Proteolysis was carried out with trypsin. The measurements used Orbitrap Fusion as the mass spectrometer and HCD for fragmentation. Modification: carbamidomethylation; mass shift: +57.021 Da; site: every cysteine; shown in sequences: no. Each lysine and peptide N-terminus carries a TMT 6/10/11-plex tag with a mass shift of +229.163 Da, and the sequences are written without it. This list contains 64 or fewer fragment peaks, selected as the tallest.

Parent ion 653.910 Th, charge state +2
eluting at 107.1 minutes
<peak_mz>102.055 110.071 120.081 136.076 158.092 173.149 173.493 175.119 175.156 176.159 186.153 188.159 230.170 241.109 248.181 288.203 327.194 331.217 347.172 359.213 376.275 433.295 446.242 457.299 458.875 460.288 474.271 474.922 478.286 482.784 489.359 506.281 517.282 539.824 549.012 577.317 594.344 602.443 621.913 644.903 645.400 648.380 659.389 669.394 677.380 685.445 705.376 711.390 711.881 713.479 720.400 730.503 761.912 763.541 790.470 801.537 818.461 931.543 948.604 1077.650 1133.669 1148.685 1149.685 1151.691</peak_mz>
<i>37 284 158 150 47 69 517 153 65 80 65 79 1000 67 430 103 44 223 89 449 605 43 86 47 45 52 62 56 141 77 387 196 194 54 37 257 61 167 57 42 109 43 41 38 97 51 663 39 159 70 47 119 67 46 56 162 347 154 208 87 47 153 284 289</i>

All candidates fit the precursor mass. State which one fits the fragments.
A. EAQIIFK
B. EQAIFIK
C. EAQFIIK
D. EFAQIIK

D, i.e. EFAQIIK.

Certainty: 0.98
Fragment ions: immonium E = 102.055 | immonium F = 120.081 | cleaved tag = 230.170 | a_1 = 331.217 | internal FAQ = 347.172 | b_1 = 359.213 | y_1 = 376.275 | a_2 = 478.286 | y_2 = 489.359 | b_2 = 506.281 | b_3 = 577.317 | y_3 = 602.443 | parent-H2O 2+ = 644.903 | parent-NH3 2+ = 645.400 | a_4 = 677.380 | b_4 = 705.376 | y_4-NH3 = 713.479 | y_4 = 730.503 | a_5 = 790.470 | y_5 = 801.537 | b_5 = 818.461 | b_6 = 931.543 | y_6 = 948.604